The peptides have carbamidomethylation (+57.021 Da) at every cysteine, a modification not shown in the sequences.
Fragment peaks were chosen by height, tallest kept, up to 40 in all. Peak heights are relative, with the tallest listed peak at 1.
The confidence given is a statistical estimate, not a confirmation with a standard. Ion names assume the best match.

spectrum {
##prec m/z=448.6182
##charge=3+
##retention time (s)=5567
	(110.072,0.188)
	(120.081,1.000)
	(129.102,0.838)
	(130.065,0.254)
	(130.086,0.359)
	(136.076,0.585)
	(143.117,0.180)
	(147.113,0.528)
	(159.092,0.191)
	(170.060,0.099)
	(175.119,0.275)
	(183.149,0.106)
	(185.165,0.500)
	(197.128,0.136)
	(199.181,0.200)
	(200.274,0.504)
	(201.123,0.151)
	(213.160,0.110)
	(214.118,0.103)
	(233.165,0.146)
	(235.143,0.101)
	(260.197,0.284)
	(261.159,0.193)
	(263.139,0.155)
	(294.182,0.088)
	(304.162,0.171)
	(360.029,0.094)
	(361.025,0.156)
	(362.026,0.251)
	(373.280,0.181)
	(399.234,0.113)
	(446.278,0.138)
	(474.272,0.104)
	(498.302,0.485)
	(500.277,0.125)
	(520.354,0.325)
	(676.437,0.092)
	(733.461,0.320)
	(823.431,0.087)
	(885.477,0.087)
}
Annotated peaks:
y1+: 147.113
y2+: 260.197
y3+: 373.280
y4+: 520.354
y6+: 676.437
y7+: 733.461
b5+: 498.302
y1-H2O+: 129.102
y1-NH3+: 130.086
int(GGV): 214.118
F immonium: 120.081
ID: NKVVGLGGVFLLK
Match confidence: good
Formula: C64H110N16O15
Calculated monoisotopic mass: 1342.8337 Da
Matched intensity: 45%
Source protein: Protein Skeletor (GEV33_009495, A0A8J6HFP8)
Position in protein: 2170-2182
Taxon: Tenebrio molitor
Neutral mass: 1342.833 Da
Order not shown by the fragments: N1-G5, G8-V9

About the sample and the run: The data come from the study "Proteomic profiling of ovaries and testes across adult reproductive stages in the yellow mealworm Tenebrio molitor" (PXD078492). The sample was taken from Tenebrio molitor. The study profiles the proteomes of adult yellow mealworm gonads to follow reproductive ageing. Ovaries and testes were taken from one eclosion cohort at 1, 20 and 50 days after eclosion: newly emerged adults, peak oviposition and post-peak. Conditions of this sample: material: ovary; time: 1 days post-eclosion. Protein digestion was performed with trypsin. Acquired on Q Exactive HF with HCD.